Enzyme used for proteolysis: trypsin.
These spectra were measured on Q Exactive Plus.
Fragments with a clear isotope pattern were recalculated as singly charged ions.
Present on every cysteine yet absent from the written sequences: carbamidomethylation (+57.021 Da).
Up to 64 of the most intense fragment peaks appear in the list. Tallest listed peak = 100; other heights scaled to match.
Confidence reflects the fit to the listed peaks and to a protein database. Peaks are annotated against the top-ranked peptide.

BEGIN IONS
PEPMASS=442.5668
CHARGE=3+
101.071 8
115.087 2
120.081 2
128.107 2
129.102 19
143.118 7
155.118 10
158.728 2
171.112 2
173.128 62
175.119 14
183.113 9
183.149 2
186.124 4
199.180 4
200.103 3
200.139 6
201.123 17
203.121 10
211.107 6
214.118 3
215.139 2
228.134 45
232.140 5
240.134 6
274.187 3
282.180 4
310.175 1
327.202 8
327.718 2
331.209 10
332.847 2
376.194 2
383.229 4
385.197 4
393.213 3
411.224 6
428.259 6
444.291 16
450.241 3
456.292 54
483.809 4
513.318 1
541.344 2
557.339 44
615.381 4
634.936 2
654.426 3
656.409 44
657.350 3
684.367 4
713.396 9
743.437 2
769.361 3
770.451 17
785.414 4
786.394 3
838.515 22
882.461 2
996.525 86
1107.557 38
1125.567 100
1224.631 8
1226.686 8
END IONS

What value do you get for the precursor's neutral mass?
1324.679 Da. Working: subtract the proton mass 1.00728 from the m/z, then multiply by 3.

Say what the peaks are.
  175.119 y1
  657.350 y4
  786.394 y5
  450.241 y6^2
  996.525 y7
  332.847 y7^3
  1125.567 y8
  1224.631 y9
  201.123 b2
  769.361 y5-NH3
  1107.557 y8-H2O
  183.113 b2-H2O
  173.128 a2

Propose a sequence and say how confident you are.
{"TVEPLEYYRR": "confident, 99%"}